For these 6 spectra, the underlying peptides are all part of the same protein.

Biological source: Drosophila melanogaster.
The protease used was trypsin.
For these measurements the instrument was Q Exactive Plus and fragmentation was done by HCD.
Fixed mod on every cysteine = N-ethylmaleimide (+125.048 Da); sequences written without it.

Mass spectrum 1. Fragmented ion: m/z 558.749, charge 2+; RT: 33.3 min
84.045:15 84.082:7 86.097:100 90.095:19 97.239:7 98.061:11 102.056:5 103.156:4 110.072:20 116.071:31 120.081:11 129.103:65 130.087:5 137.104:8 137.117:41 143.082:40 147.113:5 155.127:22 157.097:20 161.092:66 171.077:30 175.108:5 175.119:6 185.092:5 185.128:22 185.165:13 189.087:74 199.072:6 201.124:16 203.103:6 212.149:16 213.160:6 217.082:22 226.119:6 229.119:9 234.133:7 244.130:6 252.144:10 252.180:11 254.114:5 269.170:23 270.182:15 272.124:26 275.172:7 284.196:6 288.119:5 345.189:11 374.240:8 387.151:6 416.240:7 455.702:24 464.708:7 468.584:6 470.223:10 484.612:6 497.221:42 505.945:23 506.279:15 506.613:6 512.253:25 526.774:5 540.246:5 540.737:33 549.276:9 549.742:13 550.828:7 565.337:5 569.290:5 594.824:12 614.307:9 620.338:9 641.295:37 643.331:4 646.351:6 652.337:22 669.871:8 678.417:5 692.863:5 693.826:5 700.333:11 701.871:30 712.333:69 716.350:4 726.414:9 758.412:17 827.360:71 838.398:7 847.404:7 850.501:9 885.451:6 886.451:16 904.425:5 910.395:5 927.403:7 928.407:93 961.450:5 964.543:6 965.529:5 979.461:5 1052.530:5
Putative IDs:
1. STTDAECVR[+10.0083] (prob. 99%)
Peak assignments: imm. E-H2O (84.05), imm. E (102.06), a2 (161.09), b2-H2O (171.08), y1 (185.13), b2 (189.09), b3-H2O (272.12), y2 (284.20), internal TDA (288.12), b4-H2O (387.15), y7-H2O++ (455.70), y7++ (464.71), y3 (512.25), prec-H2O++ (549.74), y4 (641.30), y5 (712.33), y6 (827.36), y7-H2O (910.40), y7 (928.41)

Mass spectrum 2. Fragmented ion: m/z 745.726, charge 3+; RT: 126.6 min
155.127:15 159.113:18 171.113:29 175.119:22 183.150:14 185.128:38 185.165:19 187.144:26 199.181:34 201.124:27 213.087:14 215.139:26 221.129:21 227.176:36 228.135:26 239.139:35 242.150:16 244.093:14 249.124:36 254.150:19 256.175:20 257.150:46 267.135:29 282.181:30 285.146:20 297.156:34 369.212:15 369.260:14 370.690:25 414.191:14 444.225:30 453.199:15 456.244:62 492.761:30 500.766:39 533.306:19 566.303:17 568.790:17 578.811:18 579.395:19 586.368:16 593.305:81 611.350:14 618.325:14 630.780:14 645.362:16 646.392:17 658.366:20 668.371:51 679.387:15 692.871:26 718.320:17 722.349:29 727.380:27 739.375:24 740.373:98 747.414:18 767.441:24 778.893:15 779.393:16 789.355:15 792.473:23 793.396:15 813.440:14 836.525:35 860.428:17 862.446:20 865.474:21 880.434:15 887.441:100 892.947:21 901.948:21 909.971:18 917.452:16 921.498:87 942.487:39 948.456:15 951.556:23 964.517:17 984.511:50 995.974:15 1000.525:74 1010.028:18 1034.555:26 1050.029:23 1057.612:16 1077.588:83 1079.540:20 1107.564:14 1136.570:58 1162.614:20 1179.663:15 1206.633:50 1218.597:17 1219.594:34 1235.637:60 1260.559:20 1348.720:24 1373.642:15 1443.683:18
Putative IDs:
1. K[+8.0142]SVQDLLGDDGVLFFHSSPR[+10.0083] (prob. 99%)
Peak assignments: y1 (185.13), y2 (282.18), y5++ (297.16), y3 (369.21), y6++ (370.69), y7++ (444.23), y4 (456.24), y8++ (500.77), b5 (566.30), b11++ (568.79), y10++ (578.81), y5 (593.31), b12++ (618.33), b6 (679.39), y13++ (722.35), y6 (740.37), y14++ (778.89), y14++ isotope (779.39), b7 (792.47), y7 (887.44), y16++ (892.95), y17-NH3++ (948.46), b9 (964.52), y8 (1000.53), y19++ (1050.03), b10 (1079.54), b11 (1136.57), b12 (1235.64), b13 (1348.72), y13 (1443.68)

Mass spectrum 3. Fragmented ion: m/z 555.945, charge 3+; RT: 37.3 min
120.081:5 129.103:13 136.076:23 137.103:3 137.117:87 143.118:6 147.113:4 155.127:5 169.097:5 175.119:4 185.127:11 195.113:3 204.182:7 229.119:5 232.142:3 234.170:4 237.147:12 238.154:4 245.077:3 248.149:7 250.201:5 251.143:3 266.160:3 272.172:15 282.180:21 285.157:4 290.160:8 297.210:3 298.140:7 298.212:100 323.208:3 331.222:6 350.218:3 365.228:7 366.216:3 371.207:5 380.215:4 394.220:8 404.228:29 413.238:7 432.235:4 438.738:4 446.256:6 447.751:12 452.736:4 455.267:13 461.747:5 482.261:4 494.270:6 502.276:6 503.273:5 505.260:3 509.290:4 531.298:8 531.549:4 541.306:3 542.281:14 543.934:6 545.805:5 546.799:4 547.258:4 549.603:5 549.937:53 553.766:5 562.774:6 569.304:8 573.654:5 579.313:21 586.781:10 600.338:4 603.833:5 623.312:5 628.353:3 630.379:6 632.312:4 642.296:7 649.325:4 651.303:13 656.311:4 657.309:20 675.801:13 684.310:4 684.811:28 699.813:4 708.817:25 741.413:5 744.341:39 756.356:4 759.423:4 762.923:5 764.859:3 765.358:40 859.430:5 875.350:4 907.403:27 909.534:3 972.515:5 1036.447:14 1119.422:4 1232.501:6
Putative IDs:
1. K[+8.0142]LDEK[+8.0142]EYSDEDLR[+10.0083] (prob. 99%)
Peak assignments: imm. Y (136.08), y1 (185.13), internal LD (229.12), internal DE (245.08), internal EK[+8.0142]-H2O (248.15), b2 (250.20), internal EK[+8.0142] (266.16), y2 (298.21), b3 (365.23), b6-H2O++ (371.21), b6++ (380.22), y3 (413.24), b7++ (461.75), b4 (494.27), b8++ (505.26), y4 (542.28), prec-H2O+++ (549.94), b9-H2O++ (553.77), b9++ (562.77), y9++ (586.78), b5 (630.38), y10-H2O++ (642.30), y10++ (651.30), y5 (657.31), b11-H2O++ (675.80), b11++ (684.81), y11-H2O++ (699.81), y11++ (708.82), b6-H2O (741.41), y6 (744.34), y12-H2O++ (756.36), b6 (759.42), y12++ (765.36), y7 (907.40), y8 (1036.45)

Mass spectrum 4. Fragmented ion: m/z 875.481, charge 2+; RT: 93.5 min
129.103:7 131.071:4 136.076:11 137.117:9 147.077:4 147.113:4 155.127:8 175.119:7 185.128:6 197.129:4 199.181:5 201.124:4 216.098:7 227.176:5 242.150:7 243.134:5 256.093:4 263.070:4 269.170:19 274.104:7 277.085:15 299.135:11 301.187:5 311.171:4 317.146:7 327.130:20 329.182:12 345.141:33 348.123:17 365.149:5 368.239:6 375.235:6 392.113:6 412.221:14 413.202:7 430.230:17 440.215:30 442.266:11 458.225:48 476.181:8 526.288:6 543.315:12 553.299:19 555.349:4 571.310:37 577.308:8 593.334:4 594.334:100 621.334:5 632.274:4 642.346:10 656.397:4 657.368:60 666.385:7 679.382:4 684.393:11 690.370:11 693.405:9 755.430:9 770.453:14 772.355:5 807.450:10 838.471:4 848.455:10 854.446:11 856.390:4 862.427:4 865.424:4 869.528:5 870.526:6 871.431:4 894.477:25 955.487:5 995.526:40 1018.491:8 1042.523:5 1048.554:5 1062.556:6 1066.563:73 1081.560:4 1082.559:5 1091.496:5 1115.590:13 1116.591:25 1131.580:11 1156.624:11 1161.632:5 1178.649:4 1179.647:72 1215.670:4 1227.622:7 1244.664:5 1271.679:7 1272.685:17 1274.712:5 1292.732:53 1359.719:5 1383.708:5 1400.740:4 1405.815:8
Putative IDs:
1. ESGAIIIATSNVPEVNK[+8.0142] (prob. 99%)
Peak assignments: y1-H2O (137.12), y1 (155.13), internal AI (185.13), internal VP (197.13), internal II-CO (199.18), internal SGA (216.10), internal II (227.18), internal GAI (242.15), b3-H2O (256.09), y2 (269.17), b3 (274.10), internal NVP (311.17), a4 (317.15), b4-H2O (327.13), internal SGAI (329.18), b4 (345.14), y3 (368.24), a5 (430.23), b5-H2O (440.22), b5 (458.23), a6 (543.32), b6-H2O (553.30), b6 (571.31), y5-NH3 (577.31), y5 (594.33), a7 (656.40), b7-H2O (666.39), b7 (684.39), y6 (693.41), b8 (755.43), y7 (807.45), b9-H2O (838.47), y8 (894.48), y9 (995.53), y10-H2O (1048.55), y10 (1066.56), b12 (1156.62), y11-H2O (1161.63), y11 (1179.65), y12-H2O (1274.71), y12 (1292.73), y13 (1405.82)

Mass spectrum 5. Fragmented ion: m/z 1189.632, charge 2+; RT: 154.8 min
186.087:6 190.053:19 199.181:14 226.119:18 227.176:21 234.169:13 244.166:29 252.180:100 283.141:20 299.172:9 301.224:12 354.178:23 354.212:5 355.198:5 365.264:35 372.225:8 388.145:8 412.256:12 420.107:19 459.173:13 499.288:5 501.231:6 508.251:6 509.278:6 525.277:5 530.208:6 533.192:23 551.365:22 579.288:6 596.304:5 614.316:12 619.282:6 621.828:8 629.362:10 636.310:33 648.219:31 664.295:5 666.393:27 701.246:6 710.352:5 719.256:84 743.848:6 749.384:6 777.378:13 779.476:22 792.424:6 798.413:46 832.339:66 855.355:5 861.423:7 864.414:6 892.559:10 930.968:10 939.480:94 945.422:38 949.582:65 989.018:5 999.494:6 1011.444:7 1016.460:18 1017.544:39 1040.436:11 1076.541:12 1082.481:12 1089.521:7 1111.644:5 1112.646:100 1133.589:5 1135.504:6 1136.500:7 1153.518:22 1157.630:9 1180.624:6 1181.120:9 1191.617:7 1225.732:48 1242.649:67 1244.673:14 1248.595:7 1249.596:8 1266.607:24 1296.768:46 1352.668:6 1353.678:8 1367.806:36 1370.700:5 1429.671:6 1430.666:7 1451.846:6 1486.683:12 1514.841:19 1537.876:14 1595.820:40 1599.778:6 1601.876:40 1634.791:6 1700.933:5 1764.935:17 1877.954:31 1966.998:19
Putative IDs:
1. ILGQSDYSM[+15.9949]AAIYGLIDSVLPK[+8.0142] (prob. 99%)
Peak assignments: internal GQ (186.09), a2 (199.18), b2 (227.18), y2-H2O (234.17), y2 (252.18), internal LGQ (299.17), y3 (365.26), internal GQSD (388.15), b4 (412.26), b5 (499.29), y5 (551.37), b6-H2O (596.30), b6 (614.32), y6 (666.39), a7 (749.38), b7 (777.38), y7 (779.48), b8 (864.41), y8 (892.56), y9 (949.58), b9 (1011.44), y20++ (1076.54), b10 (1082.48), b11-CH4SO (1089.52), y10 (1112.65), b11-H2O (1135.50), b11-NH3 (1136.50), b11 (1153.52), prec-CH4SO++ (1157.63), prec-H2O++ (1180.62), prec-NH3++ (1181.12), y11 (1225.73), b12-H2O (1248.60), b12-H2O isotope (1249.60), b12 (1266.61), y12 (1296.77), y13 (1367.81), b13 (1429.67), b13 isotope (1430.67), b14 (1486.68), y14 (1514.84), y15-CH4SO (1537.88), b15 (1599.78), y15 (1601.88), y16-CH4SO (1700.93), y16 (1764.94), y18 (1967.00)

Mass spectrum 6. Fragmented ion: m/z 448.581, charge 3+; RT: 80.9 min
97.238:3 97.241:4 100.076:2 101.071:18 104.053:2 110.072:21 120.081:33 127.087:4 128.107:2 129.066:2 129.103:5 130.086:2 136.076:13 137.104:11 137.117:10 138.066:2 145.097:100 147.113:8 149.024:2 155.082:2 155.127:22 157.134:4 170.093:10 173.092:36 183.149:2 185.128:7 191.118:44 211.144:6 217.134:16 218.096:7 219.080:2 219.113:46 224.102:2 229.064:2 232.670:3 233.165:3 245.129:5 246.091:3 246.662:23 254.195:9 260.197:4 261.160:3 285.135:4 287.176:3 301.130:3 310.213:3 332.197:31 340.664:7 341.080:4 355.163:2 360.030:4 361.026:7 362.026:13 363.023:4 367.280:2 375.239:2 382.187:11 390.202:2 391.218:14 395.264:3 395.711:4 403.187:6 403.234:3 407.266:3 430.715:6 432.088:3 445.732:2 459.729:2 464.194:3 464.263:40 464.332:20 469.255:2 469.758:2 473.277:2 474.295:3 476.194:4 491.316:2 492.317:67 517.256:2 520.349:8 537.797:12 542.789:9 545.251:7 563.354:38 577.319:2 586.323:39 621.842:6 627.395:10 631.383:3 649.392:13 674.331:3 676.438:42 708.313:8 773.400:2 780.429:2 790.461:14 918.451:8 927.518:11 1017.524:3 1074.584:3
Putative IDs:
1. TAPFHYYPLVK[+8.0142] (prob. 99%)
Peak assignments: imm. H (110.07), imm. F (120.08), imm. Y (136.08), y1-H2O (137.12), a2 (145.10), b2-H2O (155.08), y1 (155.13), b2 (173.09), y4++ (232.67), y2 (254.20), internal PLV (310.21), y3 (367.28), internal PFH (382.19), y9+++ (391.22), internal HYY (464.19), y7++ (464.26), y4 (464.33), internal YPLV (473.28), y8++ (537.80), internal PFHY (545.25), y9++ (586.32), y10++ (621.84), y5 (627.40), internal PFHYY (708.31), y6 (790.46), y7 (927.52), y8 (1074.58)

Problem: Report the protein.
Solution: LD38433p (Dmel\CG5112, Q9VBQ5).

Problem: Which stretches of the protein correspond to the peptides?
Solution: KLDEKEYSDEDLR (106-118), STTDAECVR (152-160), ESGAIIIATSNVPEVNK (164-180), ILGQSDYSMAAIYGLIDSVLPK (390-411), KSVQDLLGDDGVLFFHSSPR (426-445), TAPFHYYPLVK (446-456).

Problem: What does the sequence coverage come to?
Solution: Coverage = 92/523 residues = 18%.